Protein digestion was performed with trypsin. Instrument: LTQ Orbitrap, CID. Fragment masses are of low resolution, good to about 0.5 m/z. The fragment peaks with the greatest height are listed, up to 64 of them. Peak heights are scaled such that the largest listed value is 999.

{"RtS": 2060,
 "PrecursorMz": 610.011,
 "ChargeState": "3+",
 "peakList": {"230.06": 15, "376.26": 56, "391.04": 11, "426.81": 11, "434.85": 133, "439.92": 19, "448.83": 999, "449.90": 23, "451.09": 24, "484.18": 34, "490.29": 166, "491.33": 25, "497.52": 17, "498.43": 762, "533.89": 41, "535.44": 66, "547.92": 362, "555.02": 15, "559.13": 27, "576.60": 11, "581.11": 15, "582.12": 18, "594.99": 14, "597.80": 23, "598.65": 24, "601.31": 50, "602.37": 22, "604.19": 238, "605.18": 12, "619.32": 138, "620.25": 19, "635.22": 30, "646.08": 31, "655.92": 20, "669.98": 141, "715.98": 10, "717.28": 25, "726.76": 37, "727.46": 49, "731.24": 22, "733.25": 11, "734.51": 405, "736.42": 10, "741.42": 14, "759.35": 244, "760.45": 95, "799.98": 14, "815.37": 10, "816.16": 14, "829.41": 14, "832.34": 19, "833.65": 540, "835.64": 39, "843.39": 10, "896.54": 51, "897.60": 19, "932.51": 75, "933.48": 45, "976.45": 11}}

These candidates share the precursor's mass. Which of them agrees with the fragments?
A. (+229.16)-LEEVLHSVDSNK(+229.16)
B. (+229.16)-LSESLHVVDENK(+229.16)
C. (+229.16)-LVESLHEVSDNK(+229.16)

B

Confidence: very high
Annotated peaks:
448.83 b6^2
498.43 b7^2
833.65 y5
734.51 y4
547.92 b8^2
759.35 b5
604.19 prec-H2O^3
490.29 y2
669.98 b10^2
619.32 y3
760.45 b5 isotope
932.51 y6
535.44 y7^2
376.26 y1
896.54 b6
601.31 y3-H2O
933.48 y6 isotope
491.33 y2 isotope
620.25 y3 isotope
897.60 b6 isotope